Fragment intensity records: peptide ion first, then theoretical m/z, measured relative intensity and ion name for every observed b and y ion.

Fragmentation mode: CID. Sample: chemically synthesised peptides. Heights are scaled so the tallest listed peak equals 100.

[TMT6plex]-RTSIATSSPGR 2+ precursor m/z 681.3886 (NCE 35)
329.193 47 y3+
379.740 10 b5++
386.271 47 b1+
394.717 3 y8++
416.225 17 y4+
430.264 10 b6++
473.780 7 b7++
487.319 13 b2+
488.757 3 y10++
503.257 23 y5+
517.296 40 b8++
565.822 33 b9++
574.351 20 b3+
594.333 87 b10++
604.305 40 y6+
675.342 10 y7+
687.435 7 b4+
758.472 13 b5+
788.426 10 y8+
859.520 7 b6+
875.458 30 y9+
946.552 17 b7+
976.506 100 y10+
1033.584 37 b8+
1187.658 43 b10+

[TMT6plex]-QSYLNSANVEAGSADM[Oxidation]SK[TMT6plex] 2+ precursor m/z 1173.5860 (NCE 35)
358.229 13 b1+
376.276 15 y1+
445.261 17 b2+
463.308 23 y2+
608.324 42 b3+
610.343 57 y3+
721.408 49 b4+
725.370 11 y4+
796.407 11 y5+
835.451 55 b5+
883.439 9 y6+
922.483 36 b6+
940.461 40 y7+
993.520 49 b7+
994.975 9 y17++
1011.498 68 y8+
1107.563 49 b8+
1140.540 98 y9+
1206.632 77 b9+
1239.609 26 y10+
1335.674 94 b10+
1353.652 34 y11+
1406.711 53 b11+
1424.689 17 y12+
1463.733 17 b12+
1511.721 28 y13+
1550.765 11 b13+
1621.802 13 b14+
1625.764 32 y14+
1736.829 100 b15+
1738.848 21 y15+
1883.864 8 b16+
1901.911 6 y16+
1970.896 9 b17+
1988.943 15 y17+

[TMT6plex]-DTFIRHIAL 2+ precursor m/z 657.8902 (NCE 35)
345.197 24 b1+
431.753 13 b5++
446.245 4 b2+
453.282 9 y4+
500.282 26 b6++
556.824 36 b7++
592.343 100 b8++
593.313 17 b3+
609.383 8 y5+
706.397 11 b4+
722.467 5 y6+
862.498 16 b5+
869.536 9 y7+
970.583 32 y8+
999.557 3 b6+